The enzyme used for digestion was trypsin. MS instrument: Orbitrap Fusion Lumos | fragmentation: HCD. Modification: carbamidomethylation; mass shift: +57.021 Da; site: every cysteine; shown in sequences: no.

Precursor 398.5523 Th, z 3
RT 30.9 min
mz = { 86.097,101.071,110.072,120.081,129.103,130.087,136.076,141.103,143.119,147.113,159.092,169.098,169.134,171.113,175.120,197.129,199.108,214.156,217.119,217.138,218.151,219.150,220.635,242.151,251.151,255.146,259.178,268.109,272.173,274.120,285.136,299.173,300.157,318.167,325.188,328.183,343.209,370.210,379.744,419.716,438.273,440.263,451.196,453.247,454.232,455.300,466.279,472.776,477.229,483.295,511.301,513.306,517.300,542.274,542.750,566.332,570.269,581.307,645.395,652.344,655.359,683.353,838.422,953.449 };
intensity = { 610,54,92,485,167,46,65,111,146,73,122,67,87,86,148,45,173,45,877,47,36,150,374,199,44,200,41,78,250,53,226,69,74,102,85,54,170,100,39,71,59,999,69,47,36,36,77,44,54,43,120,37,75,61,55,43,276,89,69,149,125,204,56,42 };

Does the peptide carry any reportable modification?
No, nothing to report.

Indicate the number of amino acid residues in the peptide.
A total of 11 residues.

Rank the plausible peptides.
FHLDGIAPAPR (firm, 99%)

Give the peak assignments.
86.097 (imm L/I); 110.072 (imm H); 120.081 (imm F); 141.103 (internal-AP-CO); 143.119 (internal-GI-CO); 169.098 (internal-AP); 171.113 (internal-GI); 175.120 (y1); 220.635 (y4 2+); 242.151 (internal-GIA); 251.151 (internal-HL); 255.146 (y2-NH3); 272.173 (y2); 285.136 (b2); 343.209 (y3); 440.263 (y4); 511.301 (y5); 542.274 (a5); 570.269 (b5); 655.359 (a6); 683.353 (b6)

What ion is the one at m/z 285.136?
m/z 285.136 represents b2, namely the first 2 residues (FH), charge 1+.

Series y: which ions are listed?
y1, y2, y3, y4 and y5.

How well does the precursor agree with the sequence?
Using the theoretical m/z of 398.5524, one obtains an error of -0.2 ppm.